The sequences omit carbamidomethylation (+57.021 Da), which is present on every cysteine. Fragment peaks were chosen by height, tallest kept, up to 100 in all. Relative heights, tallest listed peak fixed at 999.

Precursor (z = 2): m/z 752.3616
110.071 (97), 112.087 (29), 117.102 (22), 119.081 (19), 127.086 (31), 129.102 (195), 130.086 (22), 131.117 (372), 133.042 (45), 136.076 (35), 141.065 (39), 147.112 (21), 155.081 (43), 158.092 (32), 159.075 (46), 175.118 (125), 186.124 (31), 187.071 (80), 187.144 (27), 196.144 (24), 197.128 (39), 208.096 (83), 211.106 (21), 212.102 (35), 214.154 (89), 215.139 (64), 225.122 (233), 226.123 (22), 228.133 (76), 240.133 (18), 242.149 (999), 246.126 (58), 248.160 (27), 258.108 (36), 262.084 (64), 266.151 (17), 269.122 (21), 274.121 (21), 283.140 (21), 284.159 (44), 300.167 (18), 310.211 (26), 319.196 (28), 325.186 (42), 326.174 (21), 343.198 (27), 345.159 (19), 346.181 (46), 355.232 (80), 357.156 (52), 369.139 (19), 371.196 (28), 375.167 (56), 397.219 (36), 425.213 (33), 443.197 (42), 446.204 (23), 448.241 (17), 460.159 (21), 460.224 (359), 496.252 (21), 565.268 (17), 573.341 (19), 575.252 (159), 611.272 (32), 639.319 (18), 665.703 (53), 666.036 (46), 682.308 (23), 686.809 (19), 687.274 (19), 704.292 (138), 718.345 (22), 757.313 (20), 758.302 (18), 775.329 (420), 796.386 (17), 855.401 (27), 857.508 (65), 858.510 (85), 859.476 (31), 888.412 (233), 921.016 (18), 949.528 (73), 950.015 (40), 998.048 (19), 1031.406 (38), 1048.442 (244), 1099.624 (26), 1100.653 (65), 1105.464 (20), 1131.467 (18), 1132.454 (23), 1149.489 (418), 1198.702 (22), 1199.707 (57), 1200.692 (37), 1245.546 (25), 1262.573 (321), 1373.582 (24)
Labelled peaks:
* 175.118 = y(1)
* 346.181 = y(3)
* 460.224 = y(4)
* 575.252 = y(5)
* 704.292 = y(6)
* 775.329 = y(7)
* 888.412 = y(8)
* 1048.442 = y(9)
* 1149.489 = y(10)
* 1262.573 = y(11)
* 242.149 = b(2)
* 355.232 = b(3)
* 158.092 = y(1)-NH3
* 443.197 = y(4)-NH3
* 757.313 = y(7)-H2O
* 758.302 = y(7)-NH3
* 1132.454 = y(10)-NH3
* 1245.546 = y(11)-NH3
* 686.809 = y(12)-H2O^2+
* 225.122 = b(2)-NH3
* 214.154 = a(2)
* 187.144 = internal-IT-CO
* 197.128 = internal-IT-H2O
* 215.139 = internal-IT
* 246.126 = internal-CI-CO
* 262.084 = internal-TC
* 274.121 = internal-CI
* 325.186 = internal-QIT-H2O
* 343.198 = internal-QIT
* 345.159 = internal-CIA
* 357.156 = internal-ITC-H2O
* 375.167 = internal-ITC
* 446.204 = internal-TCIA
* 112.087 = imm. R-NH3
* 133.042 = imm. C(cam)
Call: LQITCIAEDNGNR [99%]
Mods: only the fixed ones; Theoretical neutral mass: 1502.7147 Da; Precursor mass error: -4.0 ppm; Share of listed intensity explained: 63%; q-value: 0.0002; Protein: Putative peptidase (tldD, A0A0K2GAC9); Species: Nitrospira moscoviensis; Residues whose order the peaks leave open: L1-Q2, G11-N12

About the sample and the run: The sample derives from Nitrospira moscoviensis. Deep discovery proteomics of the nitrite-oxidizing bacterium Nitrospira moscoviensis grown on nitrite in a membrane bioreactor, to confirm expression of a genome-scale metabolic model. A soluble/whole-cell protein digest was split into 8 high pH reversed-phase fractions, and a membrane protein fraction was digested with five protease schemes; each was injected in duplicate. Recorded for this sample: run type: fraction series; strain: M-1; genome: NZ_CP011801.1; material: cells; medium: NOB mineral salts medium with nitrite; setting: membrane bioreactor, steady state; extract: soluble protein fraction, high pH reversed-phase fractionated; fraction: high pH fraction 3. Enzyme: trypsin. Instrument used: Q Exactive.